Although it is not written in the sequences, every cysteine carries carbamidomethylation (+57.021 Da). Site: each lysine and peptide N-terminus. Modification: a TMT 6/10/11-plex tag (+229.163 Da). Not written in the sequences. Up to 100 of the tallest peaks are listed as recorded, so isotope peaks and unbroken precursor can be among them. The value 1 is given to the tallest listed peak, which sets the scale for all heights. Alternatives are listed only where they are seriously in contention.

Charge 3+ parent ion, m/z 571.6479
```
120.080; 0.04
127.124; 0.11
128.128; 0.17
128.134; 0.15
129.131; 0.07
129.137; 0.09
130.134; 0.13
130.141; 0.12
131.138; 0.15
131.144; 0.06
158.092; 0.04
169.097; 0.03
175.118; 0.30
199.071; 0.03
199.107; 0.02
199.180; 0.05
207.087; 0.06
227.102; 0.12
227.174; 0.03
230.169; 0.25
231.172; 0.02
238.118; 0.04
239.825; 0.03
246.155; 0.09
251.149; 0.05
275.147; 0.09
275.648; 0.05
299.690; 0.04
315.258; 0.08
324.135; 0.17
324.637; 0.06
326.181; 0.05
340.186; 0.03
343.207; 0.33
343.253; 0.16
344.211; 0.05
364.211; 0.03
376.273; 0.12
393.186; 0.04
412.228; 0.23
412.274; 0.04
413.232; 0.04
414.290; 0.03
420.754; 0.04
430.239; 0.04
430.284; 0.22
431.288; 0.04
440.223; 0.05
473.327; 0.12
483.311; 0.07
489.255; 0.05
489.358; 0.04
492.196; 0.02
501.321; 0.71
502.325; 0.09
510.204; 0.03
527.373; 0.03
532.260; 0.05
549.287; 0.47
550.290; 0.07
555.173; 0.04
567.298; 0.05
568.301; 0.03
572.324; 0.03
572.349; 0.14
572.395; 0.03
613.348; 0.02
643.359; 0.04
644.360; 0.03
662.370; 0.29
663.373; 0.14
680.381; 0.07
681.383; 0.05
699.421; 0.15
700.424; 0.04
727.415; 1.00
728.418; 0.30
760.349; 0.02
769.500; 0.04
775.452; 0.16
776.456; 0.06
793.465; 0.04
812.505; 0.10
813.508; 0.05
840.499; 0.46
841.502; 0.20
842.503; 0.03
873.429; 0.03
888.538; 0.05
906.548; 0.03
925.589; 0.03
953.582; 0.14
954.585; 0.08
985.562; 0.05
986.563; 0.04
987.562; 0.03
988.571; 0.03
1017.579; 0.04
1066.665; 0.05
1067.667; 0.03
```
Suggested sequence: ISAPELLLHS(ph)PAR [very high]
Monoisotopic mass: 1711.9225 Da
Mass error: -0.4 ppm
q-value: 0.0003
Taxon: Homo sapiens
Observed mass: 1711.922 Da
Residues the ladder does not order: P4-E5
Assignments: 127.12 tag reporter, 128.13 tag reporter, 128.13 tag reporter, 129.13 tag reporter, 129.14 tag reporter, 130.13 tag reporter, 130.14 tag reporter, 131.14 tag reporter, 131.14 tag reporter, 158.09 y(1)-NH3, 169.10 internal AP, 175.12 y(1), 199.11 internal PE-CO, 199.18 internal LL-CO, 227.10 internal PE, 227.17 internal LL, 230.17 whole tag, 231.17 whole tag M+1, 246.16 y(2), 251.15 internal LH, 275.15 y(5)-H3PO4^2+, 275.65 y(5)-H3PO4^2+ M+1, 315.26 a(1), 324.14 y(5)^2+, 324.64 y(5)^2+ M+1, 326.18 y(3)-NH3, 340.19 internal PEL, 343.21 y(3), 343.25 b(1), 344.21 y(3) M+1, 412.23 y(4)-H3PO4, 412.27 b(2)-H2O, 413.23 y(4)-H3PO4 M+1, 430.28 b(2), 431.29 b(2) M+1, 473.33 a(3), 483.31 b(3)-H2O, 492.20 y(4)-H2O, 501.32 b(3), 502.33 b(3) M+1, 510.20 y(4), 549.29 y(5)-H3PO4, 550.29 y(5)-H3PO4 M+1, 662.37 y(6)-H3PO4, 663.37 y(6)-H3PO4 M+1, 699.42 a(5), 700.42 a(5) M+1, 727.42 b(5), 728.42 b(5) M+1, 760.35 y(6), 775.45 y(7)-H3PO4, 776.46 y(7)-H3PO4 M+1, 812.51 a(6), 813.51 a(6) M+1, 840.50 b(6), 841.50 b(6) M+1, 842.50 b(6) M+2, 873.43 y(7), 888.54 y(8)-H3PO4, 925.59 a(7), 953.58 b(7), 954.59 b(7) M+1, 1017.58 y(9)-H3PO4, 1066.67 b(8), 1067.67 b(8) M+1

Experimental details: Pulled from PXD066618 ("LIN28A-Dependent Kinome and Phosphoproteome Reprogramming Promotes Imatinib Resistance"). The sample was taken from Homo sapiens. Sample details: material: cells; medium: IMDM with GlutaMAX and 10% fetal bovine serum; extract: pSer/pThr phosphopeptides (Ti4+-IMAC). Digested with trypsin. Run on Q Exactive Plus, fragmented with HCD.